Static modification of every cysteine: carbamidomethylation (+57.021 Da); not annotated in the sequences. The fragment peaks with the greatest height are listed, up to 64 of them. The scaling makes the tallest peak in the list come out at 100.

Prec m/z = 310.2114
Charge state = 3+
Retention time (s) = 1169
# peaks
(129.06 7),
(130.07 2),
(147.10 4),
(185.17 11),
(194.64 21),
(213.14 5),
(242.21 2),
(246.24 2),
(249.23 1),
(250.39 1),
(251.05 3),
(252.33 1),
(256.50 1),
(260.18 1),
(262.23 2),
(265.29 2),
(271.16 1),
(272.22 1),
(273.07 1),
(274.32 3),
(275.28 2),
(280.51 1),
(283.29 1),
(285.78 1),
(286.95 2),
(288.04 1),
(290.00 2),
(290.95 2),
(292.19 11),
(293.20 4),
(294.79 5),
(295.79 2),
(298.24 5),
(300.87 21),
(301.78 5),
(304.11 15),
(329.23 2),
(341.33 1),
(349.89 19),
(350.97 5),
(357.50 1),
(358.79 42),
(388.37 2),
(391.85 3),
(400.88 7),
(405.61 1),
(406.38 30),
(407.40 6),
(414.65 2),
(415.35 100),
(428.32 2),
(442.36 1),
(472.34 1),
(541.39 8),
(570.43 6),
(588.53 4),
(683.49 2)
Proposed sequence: VLKAELKK [99%]
Modified residues: none; Theoretical neutral mass: 927.6117 Da; Share of listed intensity explained: 63%; Bond coverage: 5 of 7; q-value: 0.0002; Protein match: Fructose-bisphosphate aldolase class 1 (fda, A6QK93); Location: 191-198; Order taken from the database: A4-E5, L6-K7
Fragment ions:
m/z 147.10: y_1
m/z 194.64: y_3^2+
m/z 588.53: y_5
m/z 294.79: y_5^2+
m/z 358.79: y_6^2+
m/z 415.35: y_7^2+
m/z 213.14: b_2
m/z 541.39: b_5
m/z 391.85: b_7^2+
m/z 349.89: y_6-H2O^2+
m/z 406.38: y_7-H2O^2+
m/z 185.17: a_2

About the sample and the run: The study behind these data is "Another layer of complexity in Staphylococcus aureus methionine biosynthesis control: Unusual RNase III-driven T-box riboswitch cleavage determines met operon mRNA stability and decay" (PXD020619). This one is from Staphylococcus aureus subsp. aureus str. Newman. Protein cleavage by trypsin. Ions fragmented via CID. The fragment scans are low resolution (about ±0.5 m/z).